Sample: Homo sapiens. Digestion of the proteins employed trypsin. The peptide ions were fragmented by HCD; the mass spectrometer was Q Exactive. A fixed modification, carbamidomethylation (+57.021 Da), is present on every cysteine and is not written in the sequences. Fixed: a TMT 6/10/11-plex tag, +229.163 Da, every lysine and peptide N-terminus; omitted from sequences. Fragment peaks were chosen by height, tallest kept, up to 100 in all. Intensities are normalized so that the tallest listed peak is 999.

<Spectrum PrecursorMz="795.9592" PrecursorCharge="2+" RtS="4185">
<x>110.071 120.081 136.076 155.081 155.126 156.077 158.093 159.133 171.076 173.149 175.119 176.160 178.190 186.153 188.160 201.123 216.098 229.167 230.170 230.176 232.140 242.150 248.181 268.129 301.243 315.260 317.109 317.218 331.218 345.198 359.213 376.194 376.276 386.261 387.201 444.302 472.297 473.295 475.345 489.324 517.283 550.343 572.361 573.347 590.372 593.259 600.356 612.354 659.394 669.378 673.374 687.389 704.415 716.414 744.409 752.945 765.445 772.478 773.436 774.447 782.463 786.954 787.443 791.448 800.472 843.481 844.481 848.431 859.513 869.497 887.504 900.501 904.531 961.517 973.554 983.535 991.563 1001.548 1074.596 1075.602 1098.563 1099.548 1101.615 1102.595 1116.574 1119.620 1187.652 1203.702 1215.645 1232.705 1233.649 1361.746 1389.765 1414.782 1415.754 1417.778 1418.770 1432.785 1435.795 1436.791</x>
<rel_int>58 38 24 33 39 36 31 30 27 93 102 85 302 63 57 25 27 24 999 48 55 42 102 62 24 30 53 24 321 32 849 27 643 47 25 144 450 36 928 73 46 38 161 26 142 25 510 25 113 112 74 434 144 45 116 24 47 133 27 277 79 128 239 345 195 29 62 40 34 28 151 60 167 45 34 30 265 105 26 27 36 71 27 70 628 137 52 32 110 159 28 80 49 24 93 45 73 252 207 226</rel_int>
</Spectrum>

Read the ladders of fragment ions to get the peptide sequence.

Precursor m/z = 795.9592, charge = 2+, neutral mass = 1589.904 Da.

From a start of water plus a proton (19.018), the y ions read from the C-terminal end:
y1 376.276: +357.258 = K(+229.16)
y2 475.345: +99.069 = V
y3 590.372: +115.027 = D
y4 704.415: +114.043 = N
y5 791.448: +87.033 = S
y6 904.531: +113.083 = L/I
y7 991.563: +87.032 = S
y8 1119.620: +128.057 = Q
y9 1232.705: +113.085 = L/I
Whole peptide (MH+) minus the last y ion: 358.21 = E with the terminal +229.16

b series, reading in from the N-terminus, initial value a proton (1.007):
b1 359.213: +358.206 = E with the terminal +229.16
b2 472.297: +113.084 = L/I
b3 600.356: +128.059 = Q
b4 687.389: +87.033 = S
b5 800.472: +113.083 = L/I
b6 887.504: +87.032 = S
b7 1001.548: +114.044 = N
b8 1116.574: +115.026 = D
b9 1215.645: +99.071 = V
Delta (MH+ - H2O - last b): 357.26 = K(+229.16)

ELQSLSNDVK, calculated mass 1589.903 Da, is the peptide that was matched. Note that the steps do not separate L from I.

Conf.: near certain, 99%
Ions assigned:
376.276  y1
475.345  y2
590.372  y3
704.415  y4
791.448  y5
904.531  y6
991.563  y7
1119.620  y8
1232.705  y9
359.213  b1
472.297  b2
600.356  b3
687.389  b4
800.472  b5
887.504  b6
1001.548  b7
1116.574  b8
1215.645  b9
573.347  y3-NH3
773.436  y5-H2O
973.554  y7-H2O
1101.615  y8-H2O
1102.595  y8-NH3
669.378  b4-H2O
782.463  b5-H2O
869.497  b6-H2O
983.535  b7-H2O
1098.563  b8-H2O
1099.548  b8-NH3
331.218  a1
444.302  a2
572.361  a3
659.394  a4
772.478  a5
859.513  a6
1187.652  a9
786.954  parent-H2O 2+
787.443  parent-NH3 2+
201.123  SL internal
216.098  QS internal
242.150  LQ internal
317.109  SND internal
230.170  cleaved tag